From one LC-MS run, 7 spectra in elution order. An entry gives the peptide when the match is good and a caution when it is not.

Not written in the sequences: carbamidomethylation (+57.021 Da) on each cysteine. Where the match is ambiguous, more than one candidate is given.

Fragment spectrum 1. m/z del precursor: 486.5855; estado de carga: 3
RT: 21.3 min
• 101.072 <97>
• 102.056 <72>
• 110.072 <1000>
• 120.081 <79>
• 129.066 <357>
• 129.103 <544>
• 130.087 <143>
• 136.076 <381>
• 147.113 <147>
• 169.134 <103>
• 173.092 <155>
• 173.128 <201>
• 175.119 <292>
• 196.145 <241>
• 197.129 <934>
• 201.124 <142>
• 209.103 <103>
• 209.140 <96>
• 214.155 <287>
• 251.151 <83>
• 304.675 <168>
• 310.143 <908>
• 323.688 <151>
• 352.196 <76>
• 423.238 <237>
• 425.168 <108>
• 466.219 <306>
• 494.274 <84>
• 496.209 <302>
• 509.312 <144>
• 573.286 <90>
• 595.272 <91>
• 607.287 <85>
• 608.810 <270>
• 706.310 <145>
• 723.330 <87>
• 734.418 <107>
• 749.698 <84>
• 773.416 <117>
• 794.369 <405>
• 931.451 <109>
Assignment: QIATLHAQVADM(diox)K (0.90)
Fragment annotation:
• 101.072 <97> = a1
• 102.056 <72> = ?
• 110.072 <1000> = immonium H
• 120.081 <79> = ?
• 129.066 <357> = ?
• 129.103 <544> = y1-H2O
• 130.087 <143> = y1-NH3
• 136.076 <381> = ?
• 147.113 <147> = y1
• 169.134 <103> = ?
• 173.092 <155> = AT internal
• 173.128 <201> = ?
• 175.119 <292> = ?
• 196.145 <241> = ?
• 197.129 <934> = ?
• 201.124 <142> = ?
• 209.103 <103> = HA internal
• 209.140 <96> = ?
• 214.155 <287> = a2
• 251.151 <83> = LH internal
• 304.675 <168> = ?
• 310.143 <908> = y2
• 323.688 <151> = b6-H2O 2+
• 352.196 <76> = TLH internal
• 423.238 <237> = b8-H2O 2+
• 425.168 <108> = y3
• 466.219 <306> = y8 2+
• 494.274 <84> = ?
• 496.209 <302> = y4
• 509.312 <144> = b5-H2O
• 573.286 <90> = y10 2+
• 595.272 <91> = y5
• 607.287 <85> = ?
• 608.810 <270> = y11 2+
• 706.310 <145> = y6-NH3
• 723.330 <87> = y6
• 734.418 <107> = ?
• 749.698 <84> = ?
• 773.416 <117> = ?
• 794.369 <405> = y7
• 931.451 <109> = ?

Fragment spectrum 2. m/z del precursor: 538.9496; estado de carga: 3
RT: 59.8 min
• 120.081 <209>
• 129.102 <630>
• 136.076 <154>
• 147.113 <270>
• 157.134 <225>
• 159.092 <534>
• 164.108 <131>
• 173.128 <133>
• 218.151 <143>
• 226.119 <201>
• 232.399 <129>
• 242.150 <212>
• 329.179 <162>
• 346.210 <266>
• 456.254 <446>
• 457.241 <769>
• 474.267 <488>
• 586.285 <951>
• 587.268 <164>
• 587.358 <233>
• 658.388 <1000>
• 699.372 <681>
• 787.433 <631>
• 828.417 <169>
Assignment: NKLN(deam)DLEEALQQAK (0.80); N(deam)KLNDLEEALQQAK (0.15)
Fragment annotation for the first candidate:
• 120.081 <209> = ?
• 129.102 <630> = y1-H2O
• 136.076 <154> = ?
• 147.113 <270> = y1
• 157.134 <225> = ?
• 159.092 <534> = ?
• 164.108 <131> = ?
• 173.128 <133> = ?
• 218.151 <143> = y2
• 226.119 <201> = b2-NH3
• 232.399 <129> = ?
• 242.150 <212> = LQ internal
• 329.179 <162> = y3-NH3
• 346.210 <266> = y3
• 456.254 <446> = ?
• 457.241 <769> = y4-NH3
• 474.267 <488> = y4
• 586.285 <951> = b5
• 587.268 <164> = ?
• 587.358 <233> = y5
• 658.388 <1000> = y6
• 699.372 <681> = b6
• 787.433 <631> = y7
• 828.417 <169> = b7

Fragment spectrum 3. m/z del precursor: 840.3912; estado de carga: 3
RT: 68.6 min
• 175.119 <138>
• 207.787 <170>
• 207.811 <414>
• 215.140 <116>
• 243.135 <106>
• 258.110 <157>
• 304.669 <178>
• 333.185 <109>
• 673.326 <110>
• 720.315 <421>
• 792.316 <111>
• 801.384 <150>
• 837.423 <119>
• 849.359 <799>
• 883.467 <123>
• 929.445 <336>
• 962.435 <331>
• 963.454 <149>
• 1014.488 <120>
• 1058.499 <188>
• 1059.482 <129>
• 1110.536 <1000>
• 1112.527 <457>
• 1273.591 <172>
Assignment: (ac)-KM(ox)QQNIQELEEQLEEEESAR (0.35); none of these (0.65)
Fragment annotation:
• 175.119 <138> = y1
• 207.787 <170> = ?
• 207.811 <414> = ?
• 215.140 <116> = EL-CO internal
• 243.135 <106> = EL internal
• 258.110 <157> = QE internal
• 304.669 <178> = ?
• 333.185 <109> = y3
• 673.326 <110> = ?
• 720.315 <421> = y6
• 792.316 <111> = ?
• 801.384 <150> = b6
• 837.423 <119> = ?
• 849.359 <799> = y7
• 883.467 <123> = ?
• 929.445 <336> = b7
• 962.435 <331> = y8
• 963.454 <149> = ?
• 1014.488 <120> = ?
• 1058.499 <188> = b8
• 1059.482 <129> = ?
• 1110.536 <1000> = ?
• 1112.527 <457> = ?
• 1273.591 <172> = ?

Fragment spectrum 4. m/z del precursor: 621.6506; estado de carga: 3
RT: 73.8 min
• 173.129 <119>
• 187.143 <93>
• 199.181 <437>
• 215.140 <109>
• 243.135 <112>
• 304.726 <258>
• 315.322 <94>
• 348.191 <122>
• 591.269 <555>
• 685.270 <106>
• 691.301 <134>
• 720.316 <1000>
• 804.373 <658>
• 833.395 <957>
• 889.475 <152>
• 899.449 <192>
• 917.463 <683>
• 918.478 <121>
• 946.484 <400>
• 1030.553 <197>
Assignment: (ac)-KFEEDLLLLEDQNSK (0.80); none of these (0.20)
Fragment annotation:
• 173.129 <119> = ?
• 187.143 <93> = ?
• 199.181 <437> = ?
• 215.140 <109> = LE-CO internal
• 243.135 <112> = LE internal
• 304.726 <258> = ?
• 315.322 <94> = ?
• 348.191 <122> = y3
• 591.269 <555> = y5
• 685.270 <106> = ?
• 691.301 <134> = b5
• 720.316 <1000> = y6
• 804.373 <658> = b6
• 833.395 <957> = y7
• 889.475 <152> = ?
• 899.449 <192> = b7-H2O
• 917.463 <683> = b7
• 918.478 <121> = ?
• 946.484 <400> = y8
• 1030.553 <197> = b8

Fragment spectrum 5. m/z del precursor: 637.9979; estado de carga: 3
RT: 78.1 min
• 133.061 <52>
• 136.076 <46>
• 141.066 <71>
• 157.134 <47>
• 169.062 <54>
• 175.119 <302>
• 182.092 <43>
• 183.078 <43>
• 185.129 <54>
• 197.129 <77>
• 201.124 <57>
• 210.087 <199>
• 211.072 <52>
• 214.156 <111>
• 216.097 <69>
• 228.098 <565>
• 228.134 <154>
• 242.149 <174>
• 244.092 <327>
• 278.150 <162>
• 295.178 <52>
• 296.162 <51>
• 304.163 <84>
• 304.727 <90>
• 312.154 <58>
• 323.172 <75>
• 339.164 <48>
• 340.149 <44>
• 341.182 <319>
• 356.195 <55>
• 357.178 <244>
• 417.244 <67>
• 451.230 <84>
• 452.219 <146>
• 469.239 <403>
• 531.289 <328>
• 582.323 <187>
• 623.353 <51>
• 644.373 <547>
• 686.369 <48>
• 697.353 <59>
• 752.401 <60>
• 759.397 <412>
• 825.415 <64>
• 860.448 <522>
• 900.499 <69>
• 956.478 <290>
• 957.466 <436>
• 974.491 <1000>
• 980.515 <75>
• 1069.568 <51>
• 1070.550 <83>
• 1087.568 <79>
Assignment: (ac)-ANLQIDQINTDLNLER (0.80); none of these (0.20)
Fragment annotation:
• 133.061 <52> = ?
• 136.076 <46> = ?
• 141.066 <71> = ?
• 157.134 <47> = ?
• 169.062 <54> = ?
• 175.119 <302> = y1
• 182.092 <43> = ?
• 183.078 <43> = ?
• 185.129 <54> = ?
• 197.129 <77> = ?
• 201.124 <57> = ?
• 210.087 <199> = b2-H2O
• 211.072 <52> = b2-NH3
• 214.156 <111> = LQ-CO internal
• 216.097 <69> = NT internal
• 228.098 <565> = b2
• 228.134 <154> = NL internal
• 242.149 <174> = LQ internal
• 244.092 <327> = DQ internal
• 278.150 <162> = ?
• 295.178 <52> = ?
• 296.162 <51> = ?
• 304.163 <84> = y2
• 304.727 <90> = ?
• 312.154 <58> = ?
• 323.172 <75> = b3-H2O
• 339.164 <48> = ?
• 340.149 <44> = ?
• 341.182 <319> = b3
• 356.195 <55> = NLQ internal
• 357.178 <244> = QID internal
• 417.244 <67> = y3
• 451.230 <84> = b4-H2O
• 452.219 <146> = b4-NH3
• 469.239 <403> = b4
• 531.289 <328> = y4
• 582.323 <187> = b5
• 623.353 <51> = ?
• 644.373 <547> = y5
• 686.369 <48> = ?
• 697.353 <59> = b6
• 752.401 <60> = ?
• 759.397 <412> = y6
• 825.415 <64> = b7
• 860.448 <522> = y7
• 900.499 <69> = ?
• 956.478 <290> = y8-H2O
• 957.466 <436> = y8-NH3
• 974.491 <1000> = y8
• 980.515 <75> = ?
• 1069.568 <51> = y9-H2O
• 1070.550 <83> = y9-NH3
• 1087.568 <79> = y9

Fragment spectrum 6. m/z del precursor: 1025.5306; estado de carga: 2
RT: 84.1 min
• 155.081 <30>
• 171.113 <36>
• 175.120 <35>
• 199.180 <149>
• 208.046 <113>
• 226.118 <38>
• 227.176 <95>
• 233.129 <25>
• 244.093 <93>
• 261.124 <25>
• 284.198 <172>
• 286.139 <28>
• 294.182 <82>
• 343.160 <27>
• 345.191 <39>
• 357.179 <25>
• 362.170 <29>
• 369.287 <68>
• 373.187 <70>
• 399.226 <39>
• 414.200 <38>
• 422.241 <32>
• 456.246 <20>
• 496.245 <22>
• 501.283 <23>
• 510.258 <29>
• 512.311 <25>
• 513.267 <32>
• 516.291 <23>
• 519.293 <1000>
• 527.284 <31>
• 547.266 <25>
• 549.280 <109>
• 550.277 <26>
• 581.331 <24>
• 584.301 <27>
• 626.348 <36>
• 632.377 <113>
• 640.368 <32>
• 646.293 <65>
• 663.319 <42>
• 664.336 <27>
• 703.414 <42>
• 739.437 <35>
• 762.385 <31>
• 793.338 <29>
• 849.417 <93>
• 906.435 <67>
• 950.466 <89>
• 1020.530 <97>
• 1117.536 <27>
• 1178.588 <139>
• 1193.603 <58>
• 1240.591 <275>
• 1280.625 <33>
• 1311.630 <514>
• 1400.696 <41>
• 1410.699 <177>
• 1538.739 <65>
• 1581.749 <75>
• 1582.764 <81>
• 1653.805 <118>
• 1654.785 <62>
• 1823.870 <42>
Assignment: IIGLDQVAGM(diox)SETALPGAFK (0.90)
Fragment annotation:
• 155.081 <30> = PG internal
• 171.113 <36> = IG internal
• 175.120 <35> = ?
• 199.180 <149> = a2
• 208.046 <113> = ?
• 226.118 <38> = PGA internal
• 227.176 <95> = b2
• 233.129 <25> = ?
• 244.093 <93> = DQ internal
• 261.124 <25> = ?
• 284.198 <172> = b3
• 286.139 <28> = GLD internal
• 294.182 <82> = y2
• 343.160 <27> = DQV internal
• 345.191 <39> = ?
• 357.179 <25> = LDQ internal
• 362.170 <29> = ?
• 369.287 <68> = ?
• 373.187 <70> = PGAF internal
• 399.226 <39> = IGLD internal
• 414.200 <38> = GLDQ internal
• 422.241 <32> = y4
• 456.246 <20> = LDQV internal
• 496.245 <22> = ?
• 501.283 <23> = ?
• 510.258 <29> = ?
• 512.311 <25> = b5
• 513.267 <32> = ?
• 516.291 <23> = ?
• 519.293 <1000> = y5
• 527.284 <31> = ?
• 547.266 <25> = ?
• 549.280 <109> = ?
• 550.277 <26> = ?
• 581.331 <24> = ?
• 584.301 <27> = ?
• 626.348 <36> = ?
• 632.377 <113> = y6
• 640.368 <32> = b6
• 646.293 <65> = ?
• 663.319 <42> = ?
• 664.336 <27> = ?
• 703.414 <42> = y7
• 739.437 <35> = b7
• 762.385 <31> = ?
• 793.338 <29> = ?
• 849.417 <93> = ?
• 906.435 <67> = ?
• 950.466 <89> = ?
• 1020.530 <97> = y10
• 1117.536 <27> = ?
• 1178.588 <139> = ?
• 1193.603 <58> = ?
• 1240.591 <275> = y12
• 1280.625 <33> = ?
• 1311.630 <514> = y13
• 1400.696 <41> = ?
• 1410.699 <177> = y14
• 1538.739 <65> = ?
• 1581.749 <75> = ?
• 1582.764 <81> = ?
• 1653.805 <118> = ?
• 1654.785 <62> = ?
• 1823.870 <42> = y18

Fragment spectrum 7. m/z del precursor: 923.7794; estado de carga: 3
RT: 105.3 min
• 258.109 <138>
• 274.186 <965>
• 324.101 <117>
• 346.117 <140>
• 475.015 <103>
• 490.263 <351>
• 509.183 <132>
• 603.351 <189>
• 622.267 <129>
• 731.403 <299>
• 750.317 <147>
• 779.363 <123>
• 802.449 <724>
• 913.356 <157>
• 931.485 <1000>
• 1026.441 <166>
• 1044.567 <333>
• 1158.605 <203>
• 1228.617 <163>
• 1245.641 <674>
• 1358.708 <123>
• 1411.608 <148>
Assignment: YCGQLQM(diox)IQEQISNLEAQITDVR (0.90)
Fragment annotation:
• 258.109 <138> = QE internal
• 274.186 <965> = y2
• 324.101 <117> = b2
• 346.117 <140> = CGQ internal
• 475.015 <103> = ?
• 490.263 <351> = y4
• 509.183 <132> = b4
• 603.351 <189> = y5
• 622.267 <129> = b5
• 731.403 <299> = y6
• 750.317 <147> = b6
• 779.363 <123> = ?
• 802.449 <724> = y7
• 913.356 <157> = b7
• 931.485 <1000> = y8
• 1026.441 <166> = b8
• 1044.567 <333> = y9
• 1158.605 <203> = y10
• 1228.617 <163> = y11-NH3
• 1245.641 <674> = y11
• 1358.708 <123> = y12
• 1411.608 <148> = b11

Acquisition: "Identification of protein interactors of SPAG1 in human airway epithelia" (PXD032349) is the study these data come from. This sample is of Homo sapiens origin. The protease here was trypsin. Spectra were acquired by HCD fragmentation; the instrument was Q Exactive HF.